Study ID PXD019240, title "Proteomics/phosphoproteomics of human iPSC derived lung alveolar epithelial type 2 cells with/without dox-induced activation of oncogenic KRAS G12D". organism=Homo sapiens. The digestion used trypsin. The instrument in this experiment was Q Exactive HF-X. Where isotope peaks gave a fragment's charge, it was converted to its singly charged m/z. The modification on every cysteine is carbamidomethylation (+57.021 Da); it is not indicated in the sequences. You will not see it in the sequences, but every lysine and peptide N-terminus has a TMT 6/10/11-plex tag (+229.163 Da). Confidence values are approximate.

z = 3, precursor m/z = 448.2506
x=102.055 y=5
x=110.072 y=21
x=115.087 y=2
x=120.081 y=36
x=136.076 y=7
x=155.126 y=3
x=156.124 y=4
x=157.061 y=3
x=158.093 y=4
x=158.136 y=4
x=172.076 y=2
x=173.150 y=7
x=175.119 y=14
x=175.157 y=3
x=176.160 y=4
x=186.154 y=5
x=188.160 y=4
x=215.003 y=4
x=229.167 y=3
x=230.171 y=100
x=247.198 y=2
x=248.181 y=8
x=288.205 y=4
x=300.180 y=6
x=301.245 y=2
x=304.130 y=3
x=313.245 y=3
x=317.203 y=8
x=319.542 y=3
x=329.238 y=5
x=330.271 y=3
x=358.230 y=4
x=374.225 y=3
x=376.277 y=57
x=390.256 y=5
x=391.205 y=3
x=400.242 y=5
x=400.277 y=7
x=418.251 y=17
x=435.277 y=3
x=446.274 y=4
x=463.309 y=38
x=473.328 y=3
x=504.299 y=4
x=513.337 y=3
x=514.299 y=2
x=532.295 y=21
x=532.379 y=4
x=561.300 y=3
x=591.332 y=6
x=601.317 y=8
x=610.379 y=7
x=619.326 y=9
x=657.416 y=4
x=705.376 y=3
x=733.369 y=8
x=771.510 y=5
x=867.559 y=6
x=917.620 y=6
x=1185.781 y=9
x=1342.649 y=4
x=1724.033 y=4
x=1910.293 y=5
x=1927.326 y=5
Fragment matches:
120.081: immonium F
230.171: whole tag
317.203: b1
376.277: y1
390.256: a2
400.242: b2-H2O
418.251: b2
463.309: y2
504.299: a3
532.295: b3
591.332: a4
601.317: b4-H2O
610.379: y3
619.326: b4
705.376: a5
733.369: b5
Match: STNSNFSK
ID confidence: 99%
Next best: none
Modified residues: only the fixed ones
Elemental formula: C52[13C]8H97N13[15N]2O19
Theoretical neutral mass: 1341.7294 Da
Intensity explained: 60%
Backbone bonds with an ion: 7 of 7
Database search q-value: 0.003
Source protein: Chromodomain Y-like protein (CDYL, Q9Y232)
Position in protein: 140-147
Neutral mass: 1341.730 Da
Order not fixed by the main ion series: none